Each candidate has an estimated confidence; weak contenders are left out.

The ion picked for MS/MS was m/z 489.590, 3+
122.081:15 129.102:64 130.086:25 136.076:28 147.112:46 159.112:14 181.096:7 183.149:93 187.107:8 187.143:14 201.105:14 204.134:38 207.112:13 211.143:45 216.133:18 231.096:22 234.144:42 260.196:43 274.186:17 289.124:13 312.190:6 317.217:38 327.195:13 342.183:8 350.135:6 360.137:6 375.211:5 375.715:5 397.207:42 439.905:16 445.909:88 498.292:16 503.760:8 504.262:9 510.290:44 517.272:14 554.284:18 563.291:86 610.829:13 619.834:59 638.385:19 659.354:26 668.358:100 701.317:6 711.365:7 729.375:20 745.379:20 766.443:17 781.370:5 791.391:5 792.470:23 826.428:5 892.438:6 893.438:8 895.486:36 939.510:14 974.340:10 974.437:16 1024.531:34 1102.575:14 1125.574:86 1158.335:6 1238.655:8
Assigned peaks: y1 at 147.112; y2 at 234.144; y3 at 397.207; y4 at 510.290; y5 at 638.385; y6 at 766.443; y7 at 895.486; y8 at 1024.531; y9 at 1125.574; y9^2 at 563.291; y10 at 1238.655; y10^2 at 619.834; y11^2 at 668.358; y11^3 at 445.909; b3 at 342.183; b6 at 701.317; y1-H2O at 129.102; y1-NH3 at 130.086; y2-H2O at 216.133; y6-NH3^2 at 375.211; y8-H2O^2 at 503.760; y9-H2O^2 at 554.284; y10-H2O^2 at 610.829; y11-H2O^2 at 659.354; a2 at 201.105; int. PL-CO at 183.149; int. PL at 211.143; int. TE at 231.096; int. PLT at 312.190; int. TEE at 360.137; Imm-Y at 136.076; y8-H2O^2+i at 504.262
ID: MPLTEEQKLYSK (confident, 99%)
Elemental formula: C65H107N15O21S
Calculated monoisotopic mass: 1465.7487 Da
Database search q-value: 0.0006
Protein match: SNF2 family chromodomain helicase-DNA-binding protein (SS50377_12970, V6M1F1)
Protein positions: 1073-1084
Protein's organism: Spironucleus salmonicida
Observed mass: 1465.748 Da

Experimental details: Organism(s): Spironucleus salmonicida. Native anti-HA co-immunoprecipitation from wild-type and HA-CHC transgenic S. salmonicida trophozoites without cross-linking; SDS-PAGE, Instant blue staining, in-gel trypsin digestion; label-free LC-MS/MS on Orbitrap Fusion Lumos; Scaffold spectral-count filtering. Sample details: extract: native anti-HA co-immunoprecipitation eluate. Proteolysis was carried out with trypsin. Mass spectrometer: Orbitrap Fusion Lumos.